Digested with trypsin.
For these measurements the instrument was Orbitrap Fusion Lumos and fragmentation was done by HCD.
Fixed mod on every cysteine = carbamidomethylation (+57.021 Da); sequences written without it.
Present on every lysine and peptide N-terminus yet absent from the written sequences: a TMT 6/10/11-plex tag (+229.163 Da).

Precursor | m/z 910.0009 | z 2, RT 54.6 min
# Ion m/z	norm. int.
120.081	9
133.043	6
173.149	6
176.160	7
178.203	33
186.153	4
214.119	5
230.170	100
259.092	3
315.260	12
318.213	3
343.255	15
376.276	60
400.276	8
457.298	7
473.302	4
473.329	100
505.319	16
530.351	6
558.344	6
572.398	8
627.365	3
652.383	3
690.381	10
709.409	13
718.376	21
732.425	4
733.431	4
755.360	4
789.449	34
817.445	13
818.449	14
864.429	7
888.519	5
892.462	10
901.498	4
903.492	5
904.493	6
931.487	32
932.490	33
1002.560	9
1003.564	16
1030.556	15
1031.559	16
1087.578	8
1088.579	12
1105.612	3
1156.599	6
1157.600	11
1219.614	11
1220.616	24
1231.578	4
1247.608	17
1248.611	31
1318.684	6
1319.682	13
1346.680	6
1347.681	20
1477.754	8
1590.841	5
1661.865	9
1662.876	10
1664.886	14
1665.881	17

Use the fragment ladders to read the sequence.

The uncharged mass of the precursor at m/z 910.0009 (2+) is 1817.987 Da.

y-ion series, C-terminus onward, starting at 19.018 (water plus a proton):
y1 376.276: +357.258 = K(+229.16)
y2 473.329: +97.053 = P
y3 572.398: +99.069 = V
y4 732.425: +160.027 = C(+57.02)
y5 789.449: +57.024 = G
y6 888.519: +99.070 = V
y7 1002.560: +114.041 = N
Difference between MH+ and the last y ion: 816.43 = an open gap

Start at 1.007 (a proton) and follow the b series from the N-terminus:
b1 343.255: +342.248 = L/I with the terminal +229.16
b2 400.276: +57.021 = G
b3 457.298: +57.022 = G
b4 558.344: +101.046 = T
b5 718.376: +160.032 = C(+57.02)
b6 817.445: +99.069 = V
b7 931.487: +114.042 = N
b8 1030.556: +99.069 = V
b9 1087.578: +57.022 = G
b10 1247.608: +160.030 = C(+57.02)
b11 1346.680: +99.072 = V
Subtracting water and the last b ion from MH+: 454.30 = a gap consistent with K(+229.16) + P

Match: LGGTCVNVGCVPK, calculated mass 1817.990 Da. Note that the steps do not separate L from I.

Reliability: very strong
What each peak is:
immonium C(cam) 133.043
int. VN 214.119
tag ion 230.170
a1 315.260
b1 343.255
y1 376.276
b2 400.276
b3 457.298
y2 473.329
a4 530.351
b4 558.344
y3 572.398
a5 690.381
b5 718.376
y4 732.425
y5 789.449
b6 817.445
y6 888.519
precursor-17^2+ 901.498
a7 903.492
b7 931.487
b7 isotope 932.490
y7 1002.560
b8 1030.556
b8 isotope 1031.559
b9 1087.578
a10 1219.614
b10 1247.608
a11 1318.684
b11 1346.680